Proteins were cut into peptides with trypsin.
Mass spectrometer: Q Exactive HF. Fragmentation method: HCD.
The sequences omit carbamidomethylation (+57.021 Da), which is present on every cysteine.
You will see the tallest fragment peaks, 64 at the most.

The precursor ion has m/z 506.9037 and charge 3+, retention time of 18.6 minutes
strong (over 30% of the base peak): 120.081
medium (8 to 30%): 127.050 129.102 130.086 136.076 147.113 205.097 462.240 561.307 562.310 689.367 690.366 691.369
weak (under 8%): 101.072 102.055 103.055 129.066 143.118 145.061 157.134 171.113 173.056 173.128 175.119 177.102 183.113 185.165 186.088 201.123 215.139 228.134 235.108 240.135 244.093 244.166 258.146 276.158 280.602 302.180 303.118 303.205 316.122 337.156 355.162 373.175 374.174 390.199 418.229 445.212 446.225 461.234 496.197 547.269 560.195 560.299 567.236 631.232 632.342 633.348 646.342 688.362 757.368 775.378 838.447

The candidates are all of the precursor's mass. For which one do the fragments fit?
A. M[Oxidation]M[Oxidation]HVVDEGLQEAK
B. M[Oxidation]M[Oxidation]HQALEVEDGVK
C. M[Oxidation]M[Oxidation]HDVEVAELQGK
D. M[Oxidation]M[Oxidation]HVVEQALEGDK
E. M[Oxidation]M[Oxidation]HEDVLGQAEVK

Best fit: B
b and y ions matched: 2 for A, 10 for B, 1 for C, 2 for D and 1 for E.

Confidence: 0.99
Peaks accounted for:
101.072: immonium Q
102.055: immonium E
129.102: y1-H2O
130.086: y1-NH3
147.113: y1
280.602: b4^2
303.205: y3
316.122: b5^2
418.229: y4
496.197: b4-CH4SO
547.269: y5
560.195: b4
567.236: b5-CH4SO
631.232: b5
646.342: y6
757.368: y7-H2O
775.378: y7